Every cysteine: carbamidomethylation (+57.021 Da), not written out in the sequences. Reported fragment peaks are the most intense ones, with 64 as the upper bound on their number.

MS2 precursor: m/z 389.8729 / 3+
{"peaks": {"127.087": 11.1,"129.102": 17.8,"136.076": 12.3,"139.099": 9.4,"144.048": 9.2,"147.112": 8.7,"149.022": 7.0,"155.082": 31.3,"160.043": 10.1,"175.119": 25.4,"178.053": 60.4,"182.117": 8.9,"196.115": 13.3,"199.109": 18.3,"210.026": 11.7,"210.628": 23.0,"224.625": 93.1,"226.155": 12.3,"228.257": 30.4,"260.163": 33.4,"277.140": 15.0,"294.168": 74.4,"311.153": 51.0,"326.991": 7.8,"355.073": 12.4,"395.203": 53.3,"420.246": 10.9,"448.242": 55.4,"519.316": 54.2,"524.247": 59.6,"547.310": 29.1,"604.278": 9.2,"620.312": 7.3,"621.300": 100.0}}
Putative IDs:
  RHPGVPEGYR: secure
Modified residues: none; Formula: C51H78N18O14; Calculated monoisotopic mass: 1166.5945 Da; Matched intensity: 71%; Bond coverage: 7 of 9; Source protein: Multifunctional protein ADE2 (DBV15_04703, A0A4S2K867); Protein positions: 115-124; Observed mass: 1166.597 Da; Order not fixed by the main ion series: R1-H2, G8-Y9
Fragment ions: 127.09 = int(PG-CO), 136.08 = immonium Y, 155.08 = int(PG), 175.12 = y1, 196.12 = b3(2+), 224.63 = b4(2+), 277.14 = b2-NH3, 294.17 = b2, 311.15 = y5(2+), 395.20 = y3, 420.25 = a4, 448.24 = b4, 519.32 = a5, 524.25 = y4, 547.31 = b5, 604.28 = y5-NH3, 621.30 = y5

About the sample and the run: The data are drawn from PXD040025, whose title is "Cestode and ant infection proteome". The sample was sourced from Temnothorax nylanderi. Digestion: trypsin. Instrument: Q Exactive HF; fragmentation: HCD.